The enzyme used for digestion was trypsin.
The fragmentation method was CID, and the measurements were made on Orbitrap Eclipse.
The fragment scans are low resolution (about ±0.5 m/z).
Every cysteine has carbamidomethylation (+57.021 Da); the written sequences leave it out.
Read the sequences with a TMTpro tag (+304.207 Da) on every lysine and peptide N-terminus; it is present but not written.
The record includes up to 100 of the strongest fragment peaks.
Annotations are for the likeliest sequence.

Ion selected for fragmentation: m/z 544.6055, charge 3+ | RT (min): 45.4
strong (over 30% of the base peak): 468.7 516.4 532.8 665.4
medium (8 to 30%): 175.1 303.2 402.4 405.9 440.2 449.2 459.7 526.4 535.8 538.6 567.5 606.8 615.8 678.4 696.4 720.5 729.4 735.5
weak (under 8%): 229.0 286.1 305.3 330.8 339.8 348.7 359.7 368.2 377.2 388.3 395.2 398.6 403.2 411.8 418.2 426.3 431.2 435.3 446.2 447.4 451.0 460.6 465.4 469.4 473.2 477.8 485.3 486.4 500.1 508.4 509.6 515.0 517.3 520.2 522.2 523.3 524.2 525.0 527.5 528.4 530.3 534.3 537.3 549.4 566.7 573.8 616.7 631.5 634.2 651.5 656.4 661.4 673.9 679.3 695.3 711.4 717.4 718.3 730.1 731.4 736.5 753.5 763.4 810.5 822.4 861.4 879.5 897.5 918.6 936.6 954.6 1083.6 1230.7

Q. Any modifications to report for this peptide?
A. Yes. To report: oxidation on M9.

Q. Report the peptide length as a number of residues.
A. Residue count: 12.

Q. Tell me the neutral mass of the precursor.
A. By the relation M = (m/z − 1.00728) × 3, M is 1630.795 Da.

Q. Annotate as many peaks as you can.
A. 175.1 is y1; 303.2 is y2; 402.4 is y3; 678.4 is y5; 339.8 is y5(2+); 735.5 is y6; 368.2 is y6(2+); 822.4 is y7; 411.8 is y7(2+); 879.5 is y8; 468.7 is y9(2+); 567.5 is b2; 696.4 is b3; 753.5 is b4; 810.5 is b5; 405.9 is b5(2+); 897.5 is b6; 449.2 is b6(2+); 954.6 is b7; 477.8 is b7(2+); 1083.6 is b8; 1230.7 is b9; 615.8 is b9(2+); 665.4 is b10(2+); 729.4 is b11(2+); 861.4 is y8-H2O; 606.8 is b9-H2O(2+); 656.4 is b10-H2O(2+); 720.5 is b11-H2O(2+); 440.2 is y8(2+) or b6-H2O(2+); 532.8 is y10(2+) or b8-H2O(2+); 538.6 is p-H2O(3+); 403.2 is y3 M+1; 679.3 is y5 M+1; 736.5 is y6 M+1

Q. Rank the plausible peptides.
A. YVEGGSGEM[Oxidation]VQR - 99%

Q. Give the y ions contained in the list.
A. y1, y2, y3, y5, y6, y7, y8 and y9.